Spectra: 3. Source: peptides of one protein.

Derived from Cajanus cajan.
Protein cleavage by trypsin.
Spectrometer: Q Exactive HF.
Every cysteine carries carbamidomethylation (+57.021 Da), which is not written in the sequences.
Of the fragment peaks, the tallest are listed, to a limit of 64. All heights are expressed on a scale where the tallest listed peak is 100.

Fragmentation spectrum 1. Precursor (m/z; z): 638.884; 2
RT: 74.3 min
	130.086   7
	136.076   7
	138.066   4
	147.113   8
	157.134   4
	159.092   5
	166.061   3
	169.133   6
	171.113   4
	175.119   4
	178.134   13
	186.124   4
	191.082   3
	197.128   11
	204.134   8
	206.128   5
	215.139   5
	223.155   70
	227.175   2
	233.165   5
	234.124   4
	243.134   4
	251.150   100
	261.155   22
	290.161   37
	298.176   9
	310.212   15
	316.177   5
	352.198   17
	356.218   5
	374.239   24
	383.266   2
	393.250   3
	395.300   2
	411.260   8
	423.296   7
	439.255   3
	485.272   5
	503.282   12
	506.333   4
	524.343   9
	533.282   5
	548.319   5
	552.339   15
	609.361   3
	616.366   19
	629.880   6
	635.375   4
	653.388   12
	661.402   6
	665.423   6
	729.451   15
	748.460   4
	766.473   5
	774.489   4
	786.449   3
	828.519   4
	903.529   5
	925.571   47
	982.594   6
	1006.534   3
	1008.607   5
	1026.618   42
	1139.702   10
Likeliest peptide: HLTPVILELGGK
Chance of being right: 99%
Interpreted peaks:
ion	m/z
y1-NH3	130.086
y1	147.113
int PV-CO	169.133
int LG	171.113
y2-H2O	186.124
int PV	197.128
y2	204.134
int LT	215.139
a2	223.155
int IL	227.175
int LE	243.134
b2	251.150
y3	261.155
int TPV	298.176
int PVI	310.212
b3	352.198
int ILE	356.218
y4	374.239
int LTPV	411.260
int PVIL	423.296
y5-H2O	485.272
y5	503.282
b5	548.319
int PVILE	552.339
y6	616.366
precursor-H2O++	629.880
b6	661.402
int PVILEL	665.423
y7	729.451
b7	774.489
y8	828.519
b8	903.529
y9	925.571
y10-H2O	1008.607
y10	1026.618
y11	1139.702

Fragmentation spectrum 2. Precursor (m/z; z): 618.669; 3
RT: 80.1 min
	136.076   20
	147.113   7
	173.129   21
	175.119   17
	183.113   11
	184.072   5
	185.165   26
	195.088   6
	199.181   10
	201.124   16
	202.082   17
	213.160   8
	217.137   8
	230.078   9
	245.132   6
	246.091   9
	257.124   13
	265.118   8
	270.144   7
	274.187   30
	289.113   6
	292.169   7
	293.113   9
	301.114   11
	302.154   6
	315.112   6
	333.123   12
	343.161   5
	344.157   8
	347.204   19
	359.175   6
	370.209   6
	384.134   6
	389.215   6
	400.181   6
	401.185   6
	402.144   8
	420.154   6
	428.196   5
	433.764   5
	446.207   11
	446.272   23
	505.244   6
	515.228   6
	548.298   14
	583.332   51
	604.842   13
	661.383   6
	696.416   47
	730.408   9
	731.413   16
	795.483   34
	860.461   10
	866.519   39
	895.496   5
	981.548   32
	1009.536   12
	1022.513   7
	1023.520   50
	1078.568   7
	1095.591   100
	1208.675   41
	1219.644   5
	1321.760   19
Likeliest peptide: ISSGGMLINDAVIHVATR
Chance of being right: 99%
Interpreted peaks:
ion	m/z
a2	173.129
y1	175.119
b2-H2O	183.113
int SGG-H2O	184.072
int VI-CO	185.165
b2	201.124
int SGG	202.082
int VI	213.160
int ML-CO	217.137
int ND	230.078
int ML	245.132
int GGM	246.091
b3-H2O	270.144
int SSGG	289.113
y5++	292.169
int NDA	301.114
int GML	302.154
int SGGM	333.123
int IND	343.161
y3	347.204
int GGML	359.175
int NDAV	400.181
y8++	433.764
y4	446.272
b6-H2O	515.228
y10++	548.298
y5	583.332
y11++	604.842
y12++	661.383
y6	696.416
y7	795.483
y8	866.519
y9	981.548
y10-NH3	1078.568
y10	1095.591
y11	1208.675
y12	1321.760

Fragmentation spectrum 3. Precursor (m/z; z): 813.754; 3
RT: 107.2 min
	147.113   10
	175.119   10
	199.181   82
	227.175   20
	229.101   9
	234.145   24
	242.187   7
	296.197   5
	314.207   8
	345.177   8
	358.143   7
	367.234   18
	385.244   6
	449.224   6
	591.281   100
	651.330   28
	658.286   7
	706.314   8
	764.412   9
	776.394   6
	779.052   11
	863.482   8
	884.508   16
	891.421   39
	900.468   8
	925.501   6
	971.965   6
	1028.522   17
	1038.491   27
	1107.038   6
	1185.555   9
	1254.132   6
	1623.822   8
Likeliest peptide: LISALKEELEQFFGKDPMESK
Chance of being right: 99%
Interpreted peaks:
ion	m/z
y1	147.113
a2	199.181
b2	227.175
int PM	229.101
y2	234.145
int LK	242.187
b3-H2O	296.197
b3	314.207
y3-H2O	345.177
int PME	358.143
b4-H2O	367.234
b4	385.244
y5	591.281
y6	706.314
b8	884.508
y8	891.421
y9	1038.491
y19++	1107.038
y10	1185.555

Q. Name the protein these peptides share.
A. Aldehyde dehydrogenase (KK1_040355, A0A151R7B9).

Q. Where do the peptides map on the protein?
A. HLTPVILELGGK (268-279), LISALKEELEQFFGKDPMESK (326-346), ISSGGMLINDAVIHVATR (451-468).

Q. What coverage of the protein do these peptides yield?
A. They cover 51 of 541 residues (9%).